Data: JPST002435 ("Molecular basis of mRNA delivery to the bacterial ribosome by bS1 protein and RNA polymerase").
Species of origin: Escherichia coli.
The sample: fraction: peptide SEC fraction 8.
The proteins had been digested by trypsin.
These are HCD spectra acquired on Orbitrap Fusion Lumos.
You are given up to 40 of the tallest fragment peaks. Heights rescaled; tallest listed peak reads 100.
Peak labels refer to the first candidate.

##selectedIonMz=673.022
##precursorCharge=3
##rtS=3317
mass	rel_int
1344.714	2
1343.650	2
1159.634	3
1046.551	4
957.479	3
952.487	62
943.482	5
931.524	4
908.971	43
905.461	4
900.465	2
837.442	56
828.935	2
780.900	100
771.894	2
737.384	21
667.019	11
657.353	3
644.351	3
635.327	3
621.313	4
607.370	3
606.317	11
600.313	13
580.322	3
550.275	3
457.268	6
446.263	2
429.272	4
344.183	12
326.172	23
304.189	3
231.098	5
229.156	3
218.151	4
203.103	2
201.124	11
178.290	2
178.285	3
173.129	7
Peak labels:
ion	m/z
a2+	173.129
b2+	201.124
int. SE[Methyl]-CO	203.103
y2+	218.151
int. SE[Methyl]	231.098
b3-H2O+	326.172
b3+	344.183
a4+	429.272
y4+	446.263
b4+	457.268
y10++	580.322
y16+++	606.317
y17+++	635.327
y11++	644.351
precursor-H2O+++	667.019
y13++	737.384
y14-H2O++	771.894
y14++	780.900
y15-NH3++	828.935
y15++	837.442
b16++	900.465
y16++	908.971
y8+	931.524
y17-H2O++	943.482
y17++	952.487
y9+	1046.551
y10+	1159.634
y12+	1344.714
Hits:
#1 ISE[Methyl]LSEGQIDTLRDEVAK: good
Modified residues: methylation on E3
Molecular formula: C85H145N23O33
Calculated monoisotopic mass: 2016.0375 Da
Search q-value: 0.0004
Source protein: Small ribosomal subunit protein uS13 (rpsM, P0A7T1)
Protein positions: 45-62
Observed mass: 2016.044 Da